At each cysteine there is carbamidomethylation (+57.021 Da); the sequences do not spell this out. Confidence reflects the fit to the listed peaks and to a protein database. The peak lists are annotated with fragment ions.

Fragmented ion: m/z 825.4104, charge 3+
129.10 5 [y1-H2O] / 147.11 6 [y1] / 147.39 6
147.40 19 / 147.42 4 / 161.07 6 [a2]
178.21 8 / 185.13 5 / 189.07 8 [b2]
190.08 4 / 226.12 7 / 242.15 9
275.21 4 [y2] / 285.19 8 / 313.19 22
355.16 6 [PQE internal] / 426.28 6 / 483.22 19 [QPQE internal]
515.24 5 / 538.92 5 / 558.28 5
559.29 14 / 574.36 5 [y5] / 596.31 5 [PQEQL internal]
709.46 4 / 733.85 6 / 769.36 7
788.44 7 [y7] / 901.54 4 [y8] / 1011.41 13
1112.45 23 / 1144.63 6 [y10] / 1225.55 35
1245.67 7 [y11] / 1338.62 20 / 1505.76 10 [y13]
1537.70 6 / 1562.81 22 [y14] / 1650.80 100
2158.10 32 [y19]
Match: GMQPQEQLGPYTNELVDGEIKK
Estimated confidence: 99%
Modifications: none
Molecular formula: C107H172N28O37S
Error: -2.6 ppm
Bonds covered: 11 of 21
Precursor neutral mass: 2473.209 Da
Stretches of unproven order: G1-M2, P4-L8, P10-Y11, N13-E14, V16-D17, G18-I20

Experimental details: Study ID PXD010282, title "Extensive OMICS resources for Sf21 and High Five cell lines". The study's record names Spodoptera frugiperda and Trichoplusia ni. Recorded for this sample: strain: High Five; material: cells; extract: tryptic peptides, high pH reversed-phase prefractionated; method: MaxQuant Andromeda peak list, HCD FTMS. Proteins were proteolysed with trypsin. Note that fragments of known charge are reported as if singly charged.